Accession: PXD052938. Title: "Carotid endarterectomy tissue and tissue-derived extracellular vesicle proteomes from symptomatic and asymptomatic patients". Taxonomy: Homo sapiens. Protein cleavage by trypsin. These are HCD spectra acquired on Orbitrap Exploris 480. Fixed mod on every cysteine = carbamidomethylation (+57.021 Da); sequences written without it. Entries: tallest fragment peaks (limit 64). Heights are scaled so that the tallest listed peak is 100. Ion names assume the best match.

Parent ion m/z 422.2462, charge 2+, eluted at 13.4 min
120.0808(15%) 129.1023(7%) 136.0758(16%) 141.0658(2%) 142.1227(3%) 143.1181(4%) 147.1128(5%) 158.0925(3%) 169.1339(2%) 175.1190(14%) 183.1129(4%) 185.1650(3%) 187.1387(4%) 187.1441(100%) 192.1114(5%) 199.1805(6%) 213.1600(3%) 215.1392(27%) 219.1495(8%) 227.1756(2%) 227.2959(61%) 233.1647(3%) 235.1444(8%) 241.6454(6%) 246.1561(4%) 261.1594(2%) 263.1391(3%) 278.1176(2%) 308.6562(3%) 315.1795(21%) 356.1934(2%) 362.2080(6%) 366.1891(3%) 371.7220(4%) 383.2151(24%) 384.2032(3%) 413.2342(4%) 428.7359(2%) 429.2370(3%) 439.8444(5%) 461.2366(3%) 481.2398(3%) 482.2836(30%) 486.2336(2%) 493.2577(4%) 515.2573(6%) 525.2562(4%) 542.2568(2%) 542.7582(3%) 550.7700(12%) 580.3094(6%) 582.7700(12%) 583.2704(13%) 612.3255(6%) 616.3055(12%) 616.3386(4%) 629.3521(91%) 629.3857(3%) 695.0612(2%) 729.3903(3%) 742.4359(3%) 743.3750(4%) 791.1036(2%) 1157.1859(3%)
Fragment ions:
  175.1190 y1 +R
  246.1561 y2 +A
  383.2151 y3 +H
  482.2836 y4 +V
  241.6454 y4^2
  629.3521 y5 +F
  315.1795 y5^2
  742.4359 y6 +L
  371.7220 y6^2
  215.1392 b2 +TL
  362.2080 b3 +F
  158.0925 y1-17
  366.1891 y3-17
  612.3255 y5-17
  187.1441 a2
  233.1647 internal LF-28
  261.1594 internal LF
  384.2032 internal FVH
  120.0808 imm(F)
Candidate peptides: {"TLFVHAR": "confident"}
Formula: C39H62N12O9 | Calculated mass: 842.4763 Da | Precursor mass error: +1.9 ppm | Explained intensity: 57% | Source protein: Cadherin-13 (CDH13, P55290) | Organism: Homo sapiens | Precursor neutral mass: 842.478 Da